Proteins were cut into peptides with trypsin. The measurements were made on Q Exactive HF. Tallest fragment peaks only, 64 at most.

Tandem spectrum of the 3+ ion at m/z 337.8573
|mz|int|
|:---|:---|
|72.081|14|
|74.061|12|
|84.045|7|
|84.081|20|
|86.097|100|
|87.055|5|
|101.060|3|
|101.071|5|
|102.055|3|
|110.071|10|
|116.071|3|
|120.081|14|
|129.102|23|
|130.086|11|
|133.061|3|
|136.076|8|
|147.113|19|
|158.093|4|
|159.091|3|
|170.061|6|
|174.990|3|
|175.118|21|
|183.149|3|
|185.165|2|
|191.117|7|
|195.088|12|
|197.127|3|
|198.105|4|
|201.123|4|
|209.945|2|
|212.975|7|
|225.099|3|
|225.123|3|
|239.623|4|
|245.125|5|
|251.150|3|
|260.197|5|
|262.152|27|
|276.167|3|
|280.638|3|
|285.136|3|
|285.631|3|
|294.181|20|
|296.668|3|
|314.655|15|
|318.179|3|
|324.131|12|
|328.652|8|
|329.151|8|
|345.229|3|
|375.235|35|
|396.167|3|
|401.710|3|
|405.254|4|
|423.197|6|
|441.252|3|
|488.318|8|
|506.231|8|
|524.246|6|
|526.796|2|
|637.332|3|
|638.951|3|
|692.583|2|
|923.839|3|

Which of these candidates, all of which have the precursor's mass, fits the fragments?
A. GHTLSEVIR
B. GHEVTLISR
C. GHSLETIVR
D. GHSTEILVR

Option: B; peptide: GHEVTLISR. Match counts for b and y ions: 2 for A, 9 for B, 5 for C and 2 for D.

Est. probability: 0.99
Matched peaks: 72.081 imm(V); 74.061 imm(T); 84.045 imm(E-H2O); 86.097 imm(L/I); 102.055 imm(E); 110.071 imm(H); 158.093 y1-NH3; 175.118 y1; 195.088 b2; 201.123 internal VT; 245.125 y2-NH3; 262.152 y2; 324.131 b3; 375.235 y3; 423.197 b4; 488.318 y4; 506.231 b5-H2O; 524.246 b5; 637.332 b6